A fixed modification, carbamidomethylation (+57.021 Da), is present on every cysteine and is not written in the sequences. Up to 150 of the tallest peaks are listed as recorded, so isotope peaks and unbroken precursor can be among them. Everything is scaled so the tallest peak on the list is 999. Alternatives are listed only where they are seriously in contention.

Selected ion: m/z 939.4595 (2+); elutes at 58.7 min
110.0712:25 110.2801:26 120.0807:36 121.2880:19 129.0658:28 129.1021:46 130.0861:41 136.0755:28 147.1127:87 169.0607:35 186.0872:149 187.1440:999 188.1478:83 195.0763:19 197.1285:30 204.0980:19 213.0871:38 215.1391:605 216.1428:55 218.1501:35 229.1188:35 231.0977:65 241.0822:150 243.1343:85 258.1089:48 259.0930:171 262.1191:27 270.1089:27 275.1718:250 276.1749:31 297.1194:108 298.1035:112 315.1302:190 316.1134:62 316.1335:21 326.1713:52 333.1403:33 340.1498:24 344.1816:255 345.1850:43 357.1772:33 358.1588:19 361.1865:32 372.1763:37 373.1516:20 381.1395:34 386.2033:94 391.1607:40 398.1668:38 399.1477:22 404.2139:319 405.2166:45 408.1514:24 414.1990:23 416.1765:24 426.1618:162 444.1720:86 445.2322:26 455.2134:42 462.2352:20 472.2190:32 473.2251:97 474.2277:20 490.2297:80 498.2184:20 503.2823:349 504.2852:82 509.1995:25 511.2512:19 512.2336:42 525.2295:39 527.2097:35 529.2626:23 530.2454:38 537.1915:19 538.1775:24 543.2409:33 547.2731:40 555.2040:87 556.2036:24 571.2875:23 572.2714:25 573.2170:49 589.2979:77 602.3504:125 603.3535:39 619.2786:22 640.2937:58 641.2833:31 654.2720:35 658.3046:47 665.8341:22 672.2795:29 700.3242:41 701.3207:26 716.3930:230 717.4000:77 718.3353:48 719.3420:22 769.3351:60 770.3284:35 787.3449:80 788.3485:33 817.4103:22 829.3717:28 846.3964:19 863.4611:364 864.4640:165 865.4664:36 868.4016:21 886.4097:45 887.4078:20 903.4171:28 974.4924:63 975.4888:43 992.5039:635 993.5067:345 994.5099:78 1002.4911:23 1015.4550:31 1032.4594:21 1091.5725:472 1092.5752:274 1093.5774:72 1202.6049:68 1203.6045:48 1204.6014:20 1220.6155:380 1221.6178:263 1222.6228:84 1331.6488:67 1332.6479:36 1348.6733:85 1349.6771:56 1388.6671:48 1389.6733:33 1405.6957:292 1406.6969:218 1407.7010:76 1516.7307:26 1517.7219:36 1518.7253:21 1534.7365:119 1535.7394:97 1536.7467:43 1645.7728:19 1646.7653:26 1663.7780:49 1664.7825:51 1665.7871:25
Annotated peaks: y_1 147.1127 | y_2 218.1501 | y_3 275.1718 | y_4 404.2139 | y_5 503.2823 | y_6 602.3504 | y_7 716.3930 | y_8 863.4611 | y_9 992.5039 | y_10 1091.5725 | y_11 1220.6155 | y_12 1348.6733 | y_13 1405.6957 | y_14 1534.7365 | y_15 1663.7780 | b_2 215.1391 | b_3 344.1816 | b_4 473.2251 | b_5 530.2454 | b_6 658.3046 | b_7 787.3449 | b_8 886.4097 | b_9 1015.4550 | y_1-18 129.1021 | y_1-17 130.0861 | y_4-18 386.2033 | y_9-18 974.4924 | y_11-18 1202.6049 | y_12-17 1331.6488 | y_12-18^2 665.8341 | y_13-17 1388.6671 | y_14-18 1516.7307 | y_14-17 1517.7219 | y_15-18 1645.7728 | y_15-17 1646.7653 | b_2-18 197.1285 | b_3-18 326.1713 | b_4-18 455.2134 | b_5-18 512.2336 | b_6-18 640.2937 | b_6-17 641.2833 | b_7-18 769.3351 | b_8-18 868.4016 | a_2 187.1440 | a_4 445.2322 | int. GA 129.0658 | int. GQ 186.0872 | int. EV 229.1188 | int. EE-28 231.0977 | int. EE-18 241.0822 | int. LE 243.1343 | int. QE 258.1089 | int. EE 259.0930 | int. FN 262.1191 | int. EGQ-18 297.1194 | int. EEG-18 298.1035 | int. EGQ 315.1302 | int. EEG 316.1134 | int. EVE-18 340.1498 | int. QEV 357.1772 | int. EVE 358.1588 | int. FNV 361.1865 | int. LEE 372.1763 | int. EFN-18 373.1516 | int. EFN 391.1607 | int. GQEV 414.1990 | int. EEGQ 444.1720 | int. VEFN 490.2297 | imm F 120.0807 | a_2 isotope 188.1478 | b_2 isotope 216.1428 | y_3 isotope 276.1749 | int. EGQ isotope 316.1335 | b_3 isotope 345.1850 | y_4 isotope 405.2166 | b_4 isotope 474.2277 | y_5 isotope 504.2852 | y_6 isotope 603.3535 | y_7 isotope 717.4000 | b_7 isotope 788.3485 | y_8 isotope 864.4640 | y_8 2nd isotope 865.4664 | b_8 isotope 887.4078 | y_9-18 isotope 975.4888 | y_9 isotope 993.5067 | y_9 2nd isotope 994.5099 | y_10 isotope 1092.5752 | y_10 2nd isotope 1093.5774 | y_11-18 isotope 1203.6045 | y_11-18 2nd isotope 1204.6014 | y_11 isotope 1221.6178 | y_11 2nd isotope 1222.6228 | y_12-17 isotope 1332.6479 | y_12 isotope 1349.6771 | y_13-17 isotope 1389.6733 | y_13 isotope 1406.6969 | y_13 2nd isotope 1407.7010 | y_14-17 isotope 1518.7253 | y_14 isotope 1535.7394 | y_14 2nd isotope 1536.7467 | y_15 isotope 1664.7825 | y_15 2nd isotope 1665.7871
Possible sequences: {"TLEEGQEVEFNVVEGAK": "99%"}
Mods: none
Molecular formula: C81H128N20O31
Precursor error: -0.5 ppm
Matched intensity: 88%
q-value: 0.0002
Neutral mass: 1876.904 Da

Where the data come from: Enzyme: trypsin. MS/MS on Orbitrap Exploris 480, fragmentation by HCD.